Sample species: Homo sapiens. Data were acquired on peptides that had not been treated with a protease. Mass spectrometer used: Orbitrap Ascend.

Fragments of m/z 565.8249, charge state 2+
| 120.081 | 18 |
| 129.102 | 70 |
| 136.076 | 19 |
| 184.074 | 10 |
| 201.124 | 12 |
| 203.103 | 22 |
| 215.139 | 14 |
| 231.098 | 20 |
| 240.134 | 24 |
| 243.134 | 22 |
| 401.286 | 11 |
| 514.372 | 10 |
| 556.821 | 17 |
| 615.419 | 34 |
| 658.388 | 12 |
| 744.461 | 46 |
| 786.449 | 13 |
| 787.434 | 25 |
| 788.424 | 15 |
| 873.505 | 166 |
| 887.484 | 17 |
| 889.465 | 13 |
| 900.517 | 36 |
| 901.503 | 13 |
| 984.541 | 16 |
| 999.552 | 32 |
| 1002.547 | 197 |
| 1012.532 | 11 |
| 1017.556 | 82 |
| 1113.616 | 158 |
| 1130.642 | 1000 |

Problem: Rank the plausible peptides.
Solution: KEEETLLRL [very strong]

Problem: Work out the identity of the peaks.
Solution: 240.134 b2-H2O, 401.286 y3, 514.372 y4, 556.821 precursor-H2O^2, 615.419 y5, 744.461 y6, 873.505 y7, 984.541 y8-H2O, 999.552 b8, 1002.547 y8, 1130.642 precursor

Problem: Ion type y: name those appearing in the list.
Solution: y3, y4, y5, y6, y7 and y8.

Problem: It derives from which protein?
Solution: snRNA-activating protein complex subunit 5 (SNAPC5, O75971), residues 10 to 18.

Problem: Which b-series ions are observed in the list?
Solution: b8.

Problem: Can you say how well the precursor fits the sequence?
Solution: Using the theoretical m/z of 565.8244, one obtains an error of +0.8 ppm.